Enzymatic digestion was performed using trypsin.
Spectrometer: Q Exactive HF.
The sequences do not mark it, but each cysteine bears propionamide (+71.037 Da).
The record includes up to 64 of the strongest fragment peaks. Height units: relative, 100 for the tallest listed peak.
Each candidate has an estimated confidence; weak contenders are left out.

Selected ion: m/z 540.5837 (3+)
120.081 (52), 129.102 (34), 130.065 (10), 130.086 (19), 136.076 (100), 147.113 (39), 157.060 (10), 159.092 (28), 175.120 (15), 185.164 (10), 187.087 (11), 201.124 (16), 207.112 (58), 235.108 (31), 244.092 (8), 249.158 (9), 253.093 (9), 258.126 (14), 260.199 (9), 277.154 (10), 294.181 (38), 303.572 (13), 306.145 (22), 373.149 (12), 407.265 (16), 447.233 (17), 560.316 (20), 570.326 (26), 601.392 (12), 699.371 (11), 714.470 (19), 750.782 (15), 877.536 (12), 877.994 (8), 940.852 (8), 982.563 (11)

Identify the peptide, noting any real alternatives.
  AYAWDANEEYLFK: 99%

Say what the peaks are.
136.076 immonium Y; 207.112 a2; 120.081 immonium F; 147.113 y1; 294.181 y2; 129.102 y1-H2O; 235.108 b2; 159.092 immonium W; 570.326 y4; 306.145 b3; 130.086 y1-NH3; 407.265 y3; 258.126 int(AW); 373.149 int(AWD); 699.371 y5; 277.154 y2-NH3; 244.092 int(NE)

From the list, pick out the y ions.
y1, y2, y3, y4 and y5.

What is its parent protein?
Collectrin (CLTRN, Q0VCT4), residues 39 to 51.